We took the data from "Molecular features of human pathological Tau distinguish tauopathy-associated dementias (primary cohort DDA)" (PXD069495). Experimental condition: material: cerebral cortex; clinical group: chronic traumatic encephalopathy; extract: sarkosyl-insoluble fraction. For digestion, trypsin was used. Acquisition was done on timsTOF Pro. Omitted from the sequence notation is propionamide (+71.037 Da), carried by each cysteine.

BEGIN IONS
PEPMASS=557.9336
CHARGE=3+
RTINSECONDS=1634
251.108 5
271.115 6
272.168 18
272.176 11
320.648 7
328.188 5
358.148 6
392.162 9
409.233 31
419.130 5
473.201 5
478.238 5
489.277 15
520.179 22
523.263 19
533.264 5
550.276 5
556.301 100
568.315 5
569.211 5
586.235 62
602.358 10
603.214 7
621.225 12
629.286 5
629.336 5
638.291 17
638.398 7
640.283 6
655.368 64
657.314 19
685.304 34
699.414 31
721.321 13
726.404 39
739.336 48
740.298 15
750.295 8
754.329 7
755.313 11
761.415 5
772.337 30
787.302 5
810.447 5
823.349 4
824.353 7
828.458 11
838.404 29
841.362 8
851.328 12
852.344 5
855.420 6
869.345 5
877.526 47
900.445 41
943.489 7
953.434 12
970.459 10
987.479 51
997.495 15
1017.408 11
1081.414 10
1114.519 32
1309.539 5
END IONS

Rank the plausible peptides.
GHYNNVSCAVFHPR (near certain, 99%)

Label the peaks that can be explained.
y2 272.176, y3 409.233, y4 556.301, y5 655.368, y5 2+ 328.188, y6 726.404, y7 900.445, y8 987.479, b3 358.148, b5 586.235, b6 685.304, b7 772.337, b9 1017.408, y8-NH3 970.459, b5-NH3 569.211, b7-H2O 754.329, b7-NH3 755.313, a6 657.314

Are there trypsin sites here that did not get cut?
Zero.

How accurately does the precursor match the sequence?
The mass error is +3.2 ppm, as the calculated m/z is 557.9318.

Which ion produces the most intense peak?
You are looking at y4 at m/z 556.301, which corresponds to the last 4 residues (FHPR), charge 1+.